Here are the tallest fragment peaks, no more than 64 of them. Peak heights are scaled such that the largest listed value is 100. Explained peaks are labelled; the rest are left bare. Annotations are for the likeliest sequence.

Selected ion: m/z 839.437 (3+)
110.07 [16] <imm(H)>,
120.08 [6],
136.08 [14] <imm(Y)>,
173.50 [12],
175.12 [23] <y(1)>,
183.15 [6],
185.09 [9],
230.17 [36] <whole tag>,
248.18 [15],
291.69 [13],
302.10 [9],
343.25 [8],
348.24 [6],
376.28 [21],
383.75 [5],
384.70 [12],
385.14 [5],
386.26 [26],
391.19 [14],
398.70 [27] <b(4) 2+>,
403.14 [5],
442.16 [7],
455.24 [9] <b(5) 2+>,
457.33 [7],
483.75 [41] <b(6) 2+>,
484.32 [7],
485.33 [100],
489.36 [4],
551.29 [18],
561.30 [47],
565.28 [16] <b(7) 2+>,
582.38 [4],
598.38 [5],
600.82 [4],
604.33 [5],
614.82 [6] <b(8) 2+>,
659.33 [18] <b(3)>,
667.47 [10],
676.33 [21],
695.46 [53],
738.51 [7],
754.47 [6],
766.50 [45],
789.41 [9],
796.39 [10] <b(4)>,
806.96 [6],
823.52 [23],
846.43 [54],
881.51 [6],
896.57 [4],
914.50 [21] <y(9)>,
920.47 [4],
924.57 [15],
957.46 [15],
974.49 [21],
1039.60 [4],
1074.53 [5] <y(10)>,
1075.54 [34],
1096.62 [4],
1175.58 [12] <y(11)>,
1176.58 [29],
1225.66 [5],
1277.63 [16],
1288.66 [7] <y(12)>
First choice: (tmt)-WNEHLGYVLTC(cam)PSNLGTGLR [firm, 99%]
Modifications: a TMT 6/10/11-plex tag on the N-terminus and carbamidomethylation on C11; Matched intensity: 25%; Measured neutral mass: 2515.289 Da; Residues whose order the peaks leave open: W1-E3, P12-L19

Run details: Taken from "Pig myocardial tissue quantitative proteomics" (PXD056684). Sample source (organism): Sus scrofa domesticus. Sample details: strain: Large White; material: myocardial tissue. Peptides were generated by digestion with trypsin. Tandem mass spectra were obtained on Orbitrap Fusion by means of HCD fragmentation.